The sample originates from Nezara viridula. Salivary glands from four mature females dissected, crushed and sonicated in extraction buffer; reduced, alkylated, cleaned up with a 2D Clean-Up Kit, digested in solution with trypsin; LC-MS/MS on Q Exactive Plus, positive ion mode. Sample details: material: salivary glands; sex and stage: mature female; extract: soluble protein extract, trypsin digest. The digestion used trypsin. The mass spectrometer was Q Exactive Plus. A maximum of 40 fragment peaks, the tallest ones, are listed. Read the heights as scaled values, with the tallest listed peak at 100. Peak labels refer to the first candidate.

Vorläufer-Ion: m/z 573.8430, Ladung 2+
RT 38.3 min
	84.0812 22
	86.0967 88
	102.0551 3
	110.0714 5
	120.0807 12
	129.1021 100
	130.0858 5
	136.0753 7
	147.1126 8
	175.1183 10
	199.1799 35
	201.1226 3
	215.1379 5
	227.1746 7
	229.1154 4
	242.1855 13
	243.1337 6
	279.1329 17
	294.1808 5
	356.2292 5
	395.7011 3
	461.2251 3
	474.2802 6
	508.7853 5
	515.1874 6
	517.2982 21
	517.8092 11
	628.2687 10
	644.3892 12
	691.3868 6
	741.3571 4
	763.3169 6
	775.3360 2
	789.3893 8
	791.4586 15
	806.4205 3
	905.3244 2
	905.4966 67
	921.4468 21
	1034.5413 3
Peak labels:
84.0812: Imm-K-NH3
86.0967: Imm-L/I
120.0807: Imm-F
175.1183: y1
242.1855: b2
356.2292: b3
474.2802: y3
508.7853: y8-NH3++
517.2982: y8++
644.3892: y5
791.4586: y6
905.4966: y7
Proposed peptide: IKNFGIWLR
Confidence: 99%
PTMs: none; Molecular formula: C56H87N15O11; Theoretical neutral mass: 1145.6709 Da; Error: +0.4 ppm; Explained intensity: 48%; Bonds covered: 6 of 8; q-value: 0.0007; Order not fixed by the main ion series: G5-I6, W7-L8